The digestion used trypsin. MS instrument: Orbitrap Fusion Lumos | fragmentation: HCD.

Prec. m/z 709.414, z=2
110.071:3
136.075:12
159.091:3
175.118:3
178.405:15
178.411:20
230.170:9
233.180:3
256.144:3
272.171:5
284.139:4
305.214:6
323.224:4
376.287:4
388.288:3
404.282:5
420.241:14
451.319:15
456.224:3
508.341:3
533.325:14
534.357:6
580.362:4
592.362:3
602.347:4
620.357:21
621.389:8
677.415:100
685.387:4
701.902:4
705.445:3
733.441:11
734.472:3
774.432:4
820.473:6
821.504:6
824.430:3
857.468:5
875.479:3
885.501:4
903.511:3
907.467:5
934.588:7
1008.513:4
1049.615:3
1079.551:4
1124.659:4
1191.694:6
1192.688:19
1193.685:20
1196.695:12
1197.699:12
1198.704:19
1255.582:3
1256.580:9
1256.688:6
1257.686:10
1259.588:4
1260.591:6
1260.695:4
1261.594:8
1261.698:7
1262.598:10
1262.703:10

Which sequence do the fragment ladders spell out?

The 2+ precursor ion, m/z 709.414, has neutral mass 1416.813 Da.

Series: y; read from: C-terminus; start: water plus a proton (19.018):
y1 451.319: +432.301 = K(+304.21)
y3 685.387: +234.068 = a gap that may be M(+15.99) + S (this step gives no order)
y5 885.501: +200.114 = a gap that may be L/I + S, or T + V (this step gives no order)
Gap between the last y ion and the whole peptide (MH+): 532.32 = a gap that may be D + L/I, or E + V, or M + P, after taking off the terminal +304.21 (this step gives no order)

Beginning at a proton (1.007), read the b ions from the N-terminus:
b1 420.241: +419.234 = D with the terminal +304.21
b2 533.325: +113.084 = L/I
b3 620.357: +87.032 = S
b4 733.441: +113.084 = L/I
b5 820.473: +87.032 = S
The gap from the last b ion to the whole peptide (MH+, less water) is 579.34, which corresponds to a gap that may be K(+304.21) + M(+15.99) (this step gives no order)

Across the two ladders, b 820.473 to the complement of y 451.319: 147.04 = M(+15.99)

Answer: the peptide is [+304.2071]-DLSLSM[+15.9949]K[+304.2071], with calculated mass 1416.814 Da. Note that the steps do not separate L from I.

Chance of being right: 99%
Labelled peaks: 451.319 -> y1; 685.387 -> y3; 885.501 -> y5; 420.241 -> b1; 533.325 -> b2; 620.357 -> b3; 733.441 -> b4; 820.473 -> b5; 534.357 -> y2-CH4SO; 621.389 -> y3-CH4SO; 734.472 -> y4-CH4SO; 821.504 -> y5-CH4SO; 934.588 -> y6-CH4SO; 602.347 -> b3-H2O; 903.511 -> b6-CH4SO; 592.362 -> a3; 705.445 -> a4; 677.415 -> prec-CH4SO²⁺; 305.214 -> intact tag